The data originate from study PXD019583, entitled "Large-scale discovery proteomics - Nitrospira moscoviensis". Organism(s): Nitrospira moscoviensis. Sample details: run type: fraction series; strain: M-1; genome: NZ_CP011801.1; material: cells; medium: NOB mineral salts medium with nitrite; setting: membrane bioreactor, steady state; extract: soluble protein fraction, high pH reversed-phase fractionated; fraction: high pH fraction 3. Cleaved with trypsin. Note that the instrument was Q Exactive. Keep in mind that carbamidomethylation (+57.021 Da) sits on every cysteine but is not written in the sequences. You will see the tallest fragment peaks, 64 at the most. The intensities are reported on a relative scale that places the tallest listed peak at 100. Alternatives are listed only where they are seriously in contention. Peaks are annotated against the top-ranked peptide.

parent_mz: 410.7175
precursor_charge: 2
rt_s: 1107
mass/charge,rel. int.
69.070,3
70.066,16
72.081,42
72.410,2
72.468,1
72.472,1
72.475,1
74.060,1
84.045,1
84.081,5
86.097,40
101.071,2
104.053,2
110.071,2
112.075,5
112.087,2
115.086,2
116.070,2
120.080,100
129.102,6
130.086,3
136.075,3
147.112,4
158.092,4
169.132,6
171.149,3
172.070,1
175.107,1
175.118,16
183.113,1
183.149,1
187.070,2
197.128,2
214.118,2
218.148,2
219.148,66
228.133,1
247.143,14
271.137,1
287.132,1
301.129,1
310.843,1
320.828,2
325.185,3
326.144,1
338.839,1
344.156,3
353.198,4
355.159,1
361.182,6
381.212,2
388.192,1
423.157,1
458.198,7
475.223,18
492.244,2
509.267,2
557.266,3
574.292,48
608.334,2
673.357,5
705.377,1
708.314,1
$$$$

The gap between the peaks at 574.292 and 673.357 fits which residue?
The spacing comes out at 99.065. That corresponds to valine (V), residue mass 99.068.

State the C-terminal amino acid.
Arginine (R).

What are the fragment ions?
175.118 [y_1]; 361.182 [y_3]; 475.223 [y_4]; 574.292 [y_5]; 673.357 [y_6]; 247.143 [b_2]; 158.092 [y_1-NH3]; 287.132 [y_2-NH3]; 344.156 [y_3-NH3]; 458.198 [y_4-NH3]; 557.266 [y_5-NH3]; 219.148 [a_2]; 172.070 [internal NG]; 187.070 [internal GE]; 214.118 [internal VN]; 271.137 [internal VNG]; 72.081 [imm V]; 84.045 [imm E-H2O]; 112.087 [imm R-NH3]; 120.080 [imm F]

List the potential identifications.
FVVNGER
Confidence: 99%
Close rivals: none in contention